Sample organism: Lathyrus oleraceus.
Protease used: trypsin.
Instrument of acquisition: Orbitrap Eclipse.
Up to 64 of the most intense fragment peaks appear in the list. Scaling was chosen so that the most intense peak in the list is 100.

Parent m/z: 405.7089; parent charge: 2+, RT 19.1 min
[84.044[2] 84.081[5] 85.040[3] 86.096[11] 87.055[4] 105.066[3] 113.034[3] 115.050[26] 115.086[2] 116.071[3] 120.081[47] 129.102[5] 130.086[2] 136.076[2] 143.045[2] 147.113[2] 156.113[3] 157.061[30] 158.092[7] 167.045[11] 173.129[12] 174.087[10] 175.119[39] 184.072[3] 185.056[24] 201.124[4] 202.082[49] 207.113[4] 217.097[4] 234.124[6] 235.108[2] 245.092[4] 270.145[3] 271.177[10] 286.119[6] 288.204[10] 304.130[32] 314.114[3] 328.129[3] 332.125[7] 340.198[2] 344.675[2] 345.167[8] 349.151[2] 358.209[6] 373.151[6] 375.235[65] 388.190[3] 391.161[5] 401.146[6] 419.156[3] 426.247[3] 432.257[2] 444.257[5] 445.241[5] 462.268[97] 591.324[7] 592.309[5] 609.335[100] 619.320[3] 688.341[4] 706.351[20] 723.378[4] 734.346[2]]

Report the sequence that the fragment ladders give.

With m/z 405.7089 and charge 2+, the precursor has a neutral mass of 809.403 Da.

y ions read from the C-terminal end; the starting point is water plus a proton (19.018):
y1 175.119: +156.101 = R
y2 288.204: +113.085 = L/I
y3 375.235: +87.031 = S
y4 462.268: +87.033 = S
y5 609.335: +147.067 = F
y6 723.378: +114.043 = N
The whole peptide (MH+) lies 87.03 above the last y ion, matching S

Reading the b ions from the N-terminus, with a proton (1.007) as the start:
b2 202.082: +201.075 = a gap that may be N + S (this step gives no order)
b3 349.151: +147.069 = F

The peptide in the match is SNFSSIR, at 809.403 Da by calculation. Telling L from I takes more than these masses.

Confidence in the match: confident, 99%
Matched peaks: y5 (609.335) | y4 (462.268) | y3 (375.235) | b2 (202.082) | Imm-F (120.081) | y1 (175.119) | b2-NH3 (185.056) | y6-NH3 (706.351) | int SI-CO (173.129) | Imm-L/I (86.096) | y2 (288.204) | y2-NH3 (271.177) | a2 (174.087) | y5-H2O (591.324) | b3-NH3 (332.125) | y1-NH3 (158.092) | y3-NH3 (358.209) | y4-H2O (444.257) | y4-NH3 (445.241) | y5-NH3 (592.309) | y6 (723.378) | Imm-N (87.055) | int FS-CO (207.113) | int SI (201.124) | int FS-H2O (217.097) | b4-NH3 (419.156) | b2-H2O (184.072) | b3 (349.151) | int FS (235.108)